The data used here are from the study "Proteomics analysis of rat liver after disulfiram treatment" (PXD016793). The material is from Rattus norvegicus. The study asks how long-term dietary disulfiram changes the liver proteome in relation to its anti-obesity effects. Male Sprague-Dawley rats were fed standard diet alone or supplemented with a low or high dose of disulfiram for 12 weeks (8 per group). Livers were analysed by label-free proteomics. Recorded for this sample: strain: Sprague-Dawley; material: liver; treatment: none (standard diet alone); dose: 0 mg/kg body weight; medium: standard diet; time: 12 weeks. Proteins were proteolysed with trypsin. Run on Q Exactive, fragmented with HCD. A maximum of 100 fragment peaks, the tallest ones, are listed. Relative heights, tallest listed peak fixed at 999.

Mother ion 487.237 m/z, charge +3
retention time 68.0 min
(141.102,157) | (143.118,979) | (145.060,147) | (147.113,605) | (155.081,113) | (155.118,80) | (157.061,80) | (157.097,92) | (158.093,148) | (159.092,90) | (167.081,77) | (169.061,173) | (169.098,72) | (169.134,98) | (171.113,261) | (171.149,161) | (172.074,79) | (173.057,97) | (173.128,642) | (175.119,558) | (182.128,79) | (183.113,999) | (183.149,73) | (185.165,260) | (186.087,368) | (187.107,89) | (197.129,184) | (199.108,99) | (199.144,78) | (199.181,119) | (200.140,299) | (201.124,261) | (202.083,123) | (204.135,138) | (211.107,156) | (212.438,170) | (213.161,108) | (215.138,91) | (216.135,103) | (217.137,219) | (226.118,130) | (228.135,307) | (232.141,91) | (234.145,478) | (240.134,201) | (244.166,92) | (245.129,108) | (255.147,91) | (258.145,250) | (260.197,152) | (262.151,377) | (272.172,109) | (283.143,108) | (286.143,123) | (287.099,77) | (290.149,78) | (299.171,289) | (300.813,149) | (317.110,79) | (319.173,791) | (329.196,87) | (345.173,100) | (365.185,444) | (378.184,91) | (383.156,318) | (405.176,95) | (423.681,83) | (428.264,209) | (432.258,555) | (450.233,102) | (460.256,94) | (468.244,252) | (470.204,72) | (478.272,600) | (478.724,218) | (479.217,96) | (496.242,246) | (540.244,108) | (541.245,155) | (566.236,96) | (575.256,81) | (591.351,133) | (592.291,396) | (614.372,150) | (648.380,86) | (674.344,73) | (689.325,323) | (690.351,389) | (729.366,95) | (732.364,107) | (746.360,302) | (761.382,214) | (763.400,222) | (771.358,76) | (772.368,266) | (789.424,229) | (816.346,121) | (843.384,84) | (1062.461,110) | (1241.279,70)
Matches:
#1 GIQVSNDGPC(cam)LGSR (prob. 0.99)
Theoretical neutral mass: 1458.6885 Da
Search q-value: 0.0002
Protein's organism: Rattus norvegicus
Neutral mass: 1458.689 Da
Order not fixed by the main ion series: G1-I2, S5-D7
Peak annotations: [(175.119, "y1 +R"), (262.151, "y2 +S"), (319.173, "y3 +G"), (432.258, "y4 +L"), (592.291, "y5 +C(cam)"), (345.173, "y6^2 +P"), (746.360, "y7 +G"), (1062.461, "y10 +SND"), (171.113, "b2 +GI"), (299.171, "b3 +Q"), (771.358, "b8"), (158.093, "y1-17"), (575.256, "y5-17"), (843.384, "y8-18"), (479.217, "y9-18^2"), (468.244, "b5-17"), (143.118, "a2"), (240.134, "internal LGS-18"), (258.145, "internal LGS"), (287.099, "internal NDG"), (317.110, "internal SND")]